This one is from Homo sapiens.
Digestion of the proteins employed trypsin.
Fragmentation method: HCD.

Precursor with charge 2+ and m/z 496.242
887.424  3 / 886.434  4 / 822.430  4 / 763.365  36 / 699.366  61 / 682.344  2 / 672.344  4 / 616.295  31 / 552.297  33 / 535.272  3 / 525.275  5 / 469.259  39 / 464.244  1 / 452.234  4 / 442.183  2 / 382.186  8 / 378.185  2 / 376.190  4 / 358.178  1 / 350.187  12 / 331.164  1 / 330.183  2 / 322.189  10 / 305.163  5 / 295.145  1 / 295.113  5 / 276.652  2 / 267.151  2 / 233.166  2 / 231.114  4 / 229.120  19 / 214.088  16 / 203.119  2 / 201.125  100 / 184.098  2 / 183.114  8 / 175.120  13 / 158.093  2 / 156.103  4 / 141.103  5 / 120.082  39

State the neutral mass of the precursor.
Evaluating 2 × (m/z − 1.00728) gives 990.469 Da.

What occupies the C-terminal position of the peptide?
Arginine, written R.

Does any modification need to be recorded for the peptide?
Yes, the peptide is modified: oxidation on M4.

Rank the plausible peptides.
DLFM(+15.99)FFR
Match confidence: confident, 99%

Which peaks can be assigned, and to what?
  120.082 Imm-F
  158.093 y1-NH3
  175.120 y1
  201.125 a2
  229.120 b2
  267.151 int FF-CO
  295.113 int FM(+15.99)
  295.145 int FF
  305.163 y2-NH3
  322.189 y2
  350.187 y5-CH4SO^2
  358.178 b3-H2O
  376.190 b3
  382.186 y5^2
  442.183 int FM(+15.99)F
  452.234 y3-NH3
  464.244 precursor-CH4SO^2
  469.259 y3
  552.297 y4-CH4SO
  616.295 y4
  699.366 y5-CH4SO
  763.365 y5

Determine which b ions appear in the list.
b2 and b3.

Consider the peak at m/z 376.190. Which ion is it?
m/z 376.190 is b3: the first 3 residues (DLF), charge 1+.

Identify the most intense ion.
That peak, m/z 201.125, is a2: the first 2 residues (DL), charge 1+, minus CO.